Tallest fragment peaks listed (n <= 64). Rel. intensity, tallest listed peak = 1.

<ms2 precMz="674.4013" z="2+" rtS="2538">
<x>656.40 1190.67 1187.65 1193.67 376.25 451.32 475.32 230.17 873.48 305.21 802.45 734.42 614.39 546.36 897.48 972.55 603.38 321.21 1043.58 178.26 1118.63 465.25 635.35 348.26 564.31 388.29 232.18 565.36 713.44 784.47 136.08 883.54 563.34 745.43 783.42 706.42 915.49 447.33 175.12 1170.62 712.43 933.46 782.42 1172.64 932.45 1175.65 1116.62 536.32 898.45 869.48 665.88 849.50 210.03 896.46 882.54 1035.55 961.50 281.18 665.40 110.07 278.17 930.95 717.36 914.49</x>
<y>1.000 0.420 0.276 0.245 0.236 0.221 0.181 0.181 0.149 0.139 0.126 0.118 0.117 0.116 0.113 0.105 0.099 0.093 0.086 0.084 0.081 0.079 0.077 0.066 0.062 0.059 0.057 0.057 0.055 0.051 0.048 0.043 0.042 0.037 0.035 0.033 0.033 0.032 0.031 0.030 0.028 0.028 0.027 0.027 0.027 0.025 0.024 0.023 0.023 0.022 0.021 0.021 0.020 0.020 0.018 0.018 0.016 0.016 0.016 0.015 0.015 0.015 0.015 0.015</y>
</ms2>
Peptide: (tmtpro)-AVAGMYK(tmtpro)
Conf.: secure
Modifications: a TMTpro tag on the N-terminus and a TMTpro tag on K7
Share of listed intensity explained: 35%
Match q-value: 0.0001
Protein: Protein PRRC1 (Prrc1, Q3UPH1)
Organism: Mus musculus
Peak identities: 376.25 = b1; 451.32 = y1; 475.32 = b2; 873.48 = y5; 305.21 = intact tag; 802.45 = y4; 734.42 = b5; 614.39 = y2; 546.36 = b3; 897.48 = b6; 972.55 = y6; 603.38 = b4; 348.26 = a1; 136.08 = Imm-Y; 745.43 = y3; 706.42 = a5; 447.33 = a2; 869.48 = a6; 665.40 = precursor-H2O^2

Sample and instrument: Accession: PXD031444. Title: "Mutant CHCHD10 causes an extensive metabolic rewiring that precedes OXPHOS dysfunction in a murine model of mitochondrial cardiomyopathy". The sample was obtained from Mus musculus. Sample conditions: material: heart. Enzyme: trypsin. The peptide ions were fragmented by HCD; the mass spectrometer was Orbitrap Fusion Lumos.